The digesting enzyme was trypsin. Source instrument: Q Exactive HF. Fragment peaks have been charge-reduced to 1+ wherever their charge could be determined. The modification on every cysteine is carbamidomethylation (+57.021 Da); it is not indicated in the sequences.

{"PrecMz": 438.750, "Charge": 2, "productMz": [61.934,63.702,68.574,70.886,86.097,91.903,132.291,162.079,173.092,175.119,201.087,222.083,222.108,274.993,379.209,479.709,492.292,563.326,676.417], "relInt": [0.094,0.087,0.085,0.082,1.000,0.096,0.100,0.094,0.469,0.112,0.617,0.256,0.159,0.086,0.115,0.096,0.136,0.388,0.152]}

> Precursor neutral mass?
Using (m/z − 1.00728) × 2, the mass is 875.485 Da.

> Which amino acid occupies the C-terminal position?
Arginine [R].

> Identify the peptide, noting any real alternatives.
AEIAIGFR - high, 99%

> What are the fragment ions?
86.097 imm. L/I, 173.092 a2, 175.119 y1, 201.087 b2, 379.209 y3, 492.292 y4, 563.326 y5, 676.417 y6

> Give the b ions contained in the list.
b2.

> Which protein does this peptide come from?
OPT oligopeptide transporter (SMACR_03063, A0A8S8ZU29), residues 510 to 517.